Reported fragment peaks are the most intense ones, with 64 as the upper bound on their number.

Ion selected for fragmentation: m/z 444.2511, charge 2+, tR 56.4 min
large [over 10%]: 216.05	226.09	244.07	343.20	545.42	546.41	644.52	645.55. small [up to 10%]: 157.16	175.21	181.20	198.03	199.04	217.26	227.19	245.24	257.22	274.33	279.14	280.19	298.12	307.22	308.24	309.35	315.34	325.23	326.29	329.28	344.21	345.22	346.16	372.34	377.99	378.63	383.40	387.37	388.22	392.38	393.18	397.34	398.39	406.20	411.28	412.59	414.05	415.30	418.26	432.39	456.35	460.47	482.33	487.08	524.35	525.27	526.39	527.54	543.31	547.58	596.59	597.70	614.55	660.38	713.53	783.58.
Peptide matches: {"NEVLSAVR": "confident"}
Theoretical neutral mass: 886.4872 Da
Mass error: +0.5 ppm
Share of listed intensity explained: 76%
Bonds covered: 7 of 7
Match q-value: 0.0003
Explained peaks: y5 = 545.42; y6 = 644.52; b3 = 343.20; b2 = 244.07; y5 iso1 = 546.41; y6 iso1 = 645.55; b2-H2O = 226.09; a2 = 216.05; b4 = 456.35; y1 = 175.21; b3-NH3 = 326.29; y2 = 274.33; b3-H2O = 325.23; b5 = 543.31; b5-NH3 = 526.39; y2-NH3 = 257.22; a3 = 315.34; y4 = 432.39; y7++ = 387.37

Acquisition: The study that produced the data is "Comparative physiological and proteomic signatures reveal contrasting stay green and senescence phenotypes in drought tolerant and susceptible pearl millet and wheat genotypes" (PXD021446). Species in the dataset: Triticum aestivum and [Pennisetum] glaucum subsp. monodii. Sample conditions: extract: total protein, SDS-PAGE pre-fractionated, in-gel tryptic digest. enzyme=trypsin. MS instrument: LTQ Orbitrap Elite | fragmentation: CID. Fragment m/z values are accurate only to about 0.5.